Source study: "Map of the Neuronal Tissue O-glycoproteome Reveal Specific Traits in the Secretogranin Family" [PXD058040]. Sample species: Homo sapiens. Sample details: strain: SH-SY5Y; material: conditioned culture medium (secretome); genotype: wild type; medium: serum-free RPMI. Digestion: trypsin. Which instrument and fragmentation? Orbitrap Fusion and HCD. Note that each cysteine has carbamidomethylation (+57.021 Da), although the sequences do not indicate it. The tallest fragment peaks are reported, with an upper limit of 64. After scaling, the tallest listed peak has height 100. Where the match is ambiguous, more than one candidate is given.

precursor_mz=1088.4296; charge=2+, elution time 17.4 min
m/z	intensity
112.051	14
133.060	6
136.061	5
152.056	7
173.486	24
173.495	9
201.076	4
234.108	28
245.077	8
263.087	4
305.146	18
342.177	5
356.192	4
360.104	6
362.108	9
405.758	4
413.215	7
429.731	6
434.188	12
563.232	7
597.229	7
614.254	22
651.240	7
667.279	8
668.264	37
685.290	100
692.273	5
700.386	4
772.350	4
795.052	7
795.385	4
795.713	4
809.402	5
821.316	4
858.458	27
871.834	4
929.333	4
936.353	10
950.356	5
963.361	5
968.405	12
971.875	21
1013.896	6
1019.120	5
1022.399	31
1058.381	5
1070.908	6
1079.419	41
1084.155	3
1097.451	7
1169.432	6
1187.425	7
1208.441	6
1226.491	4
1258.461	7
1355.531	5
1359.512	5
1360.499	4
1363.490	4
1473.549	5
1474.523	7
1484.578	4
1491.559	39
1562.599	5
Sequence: AEGNNQAPGEEEEEEEEATN (very strong)
Formula: C84H126N24O44 | Calculated monoisotopic mass: 2174.8360 Da | Mass error: +4.0 ppm | Intensity explained: 50% | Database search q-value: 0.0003 | Protein's organism: Homo sapiens | Neutral mass: 2174.845 Da | Specificity: one end was not made by the enzyme
Fragment matches: b7 at 685.29, y13 at 1491.56, b7-NH3 at 668.26, y2 at 234.11, b6 at 614.25, y3 at 305.15, y4 at 434.19, b10 at 968.41, b7-H2O at 667.28, b6-NH3 at 597.23, b11 at 1097.45, y13-NH3 at 1474.52, y5 at 563.23, y10 at 1208.44, y1 at 133.06, y14 at 1562.60, b13 at 1355.53, y13-H2O at 1473.55, y6 at 692.27, y8 at 950.36, y7 at 821.32, b12 at 1226.49, b14 at 1484.58